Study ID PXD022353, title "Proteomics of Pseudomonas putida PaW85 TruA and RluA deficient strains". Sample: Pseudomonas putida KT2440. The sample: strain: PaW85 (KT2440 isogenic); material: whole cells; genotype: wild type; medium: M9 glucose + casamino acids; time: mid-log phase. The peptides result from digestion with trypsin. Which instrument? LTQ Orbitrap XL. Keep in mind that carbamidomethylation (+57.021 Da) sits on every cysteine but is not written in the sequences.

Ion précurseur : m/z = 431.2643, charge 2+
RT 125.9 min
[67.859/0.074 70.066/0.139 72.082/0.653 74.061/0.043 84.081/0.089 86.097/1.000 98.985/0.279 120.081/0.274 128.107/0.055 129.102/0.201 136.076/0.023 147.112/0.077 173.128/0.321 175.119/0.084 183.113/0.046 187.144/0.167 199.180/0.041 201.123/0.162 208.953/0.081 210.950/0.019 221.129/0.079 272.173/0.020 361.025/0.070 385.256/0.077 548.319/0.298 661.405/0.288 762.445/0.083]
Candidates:
#1 VTLYLPR | 0.99
Mods: none; Calculated mass: 860.5120 Da; Error: +2.4 ppm; Share of listed intensity explained: 68%; Cleavages seen: 6 of 6; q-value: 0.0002; Source protein: histidine kinase (PP_1013, Q88P40); Residues: 475-481; Taxon: Pseudomonas putida; Precursor neutral mass: 860.514 Da
Ion assignments:
70.066  imm(P)
72.082  imm(V)
74.061  imm(T)
86.097  imm(L/I)
136.076  imm(Y)
173.128  a2
175.119  y1
183.113  b2-18
201.123  b2
272.173  y2
385.256  y3
548.319  y4
661.405  y5
762.445  y6